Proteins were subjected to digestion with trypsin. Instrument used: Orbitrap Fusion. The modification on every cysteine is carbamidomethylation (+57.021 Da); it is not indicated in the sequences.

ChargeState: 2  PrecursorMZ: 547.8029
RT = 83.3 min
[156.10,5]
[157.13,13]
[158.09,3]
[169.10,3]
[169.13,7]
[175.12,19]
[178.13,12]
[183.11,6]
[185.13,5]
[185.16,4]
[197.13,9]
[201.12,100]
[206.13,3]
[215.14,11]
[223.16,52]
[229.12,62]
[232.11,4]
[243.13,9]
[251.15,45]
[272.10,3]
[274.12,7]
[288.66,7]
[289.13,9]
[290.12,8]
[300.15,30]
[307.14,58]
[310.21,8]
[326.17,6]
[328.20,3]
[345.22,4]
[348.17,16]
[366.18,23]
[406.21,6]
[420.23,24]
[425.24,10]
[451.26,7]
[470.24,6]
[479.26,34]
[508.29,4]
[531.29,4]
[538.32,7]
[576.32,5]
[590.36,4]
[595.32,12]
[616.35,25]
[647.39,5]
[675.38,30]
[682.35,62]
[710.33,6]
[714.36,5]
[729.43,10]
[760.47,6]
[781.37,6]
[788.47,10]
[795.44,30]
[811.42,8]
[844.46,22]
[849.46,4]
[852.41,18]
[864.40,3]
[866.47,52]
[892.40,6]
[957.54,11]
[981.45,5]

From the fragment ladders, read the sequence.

Charge 2+ and m/z 547.8029 put the neutral mass of the precursor at 1093.591 Da.

y-ion series, C-terminus onward, starting at 19.018 (water plus a proton):
y2 307.14: +288.12 = a gap, perhaps C(+57.02) + K
y3 420.23: +113.09 = L/I
y5 616.35: +196.12 = a gap, perhaps P + V
y6 729.43: +113.08 = L/I
y7 844.46: +115.03 = D
y8 957.54: +113.08 = L/I
Between the last y ion and the whole peptide (MH+): 137.06 = H

Reading from the N-terminal end, the b series starts at a proton (1.007):
b2 251.15: +250.14 = a gap, perhaps H + L/I
b3 366.18: +115.03 = D
b4 479.26: +113.08 = L/I
b5 576.32: +97.06 = P
b6 675.38: +99.06 = V
b7 788.47: +113.09 = L/I
The whole peptide (MH+ - H2O) lies 288.12 above the last b ion, matching a gap, perhaps C(+57.02) + K

Partial sequence: HLDLPVL(288.12 Da). I and L are not distinguished.

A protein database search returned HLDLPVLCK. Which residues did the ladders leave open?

- C(+57.02)K: calculated 288.126, observed 288.12
Total: 1093.595 Da calculated, 1093.591 Da from the precursor.

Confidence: 99%
Peaks accounted for:
307.14 y2
420.23 y3
616.35 y5
729.43 y6
844.46 y7
957.54 y8
251.15 b2
366.18 b3
479.26 b4
576.32 b5
288.66 b5^2
675.38 b6
788.47 b7
289.13 y2-H2O
290.12 y2-NH3
348.17 b3-H2O
223.16 a2
451.26 a4
647.39 a6
760.47 a7
310.21 internal LPV
326.17 internal DLP
425.24 internal DLPV
470.24 internal PVLC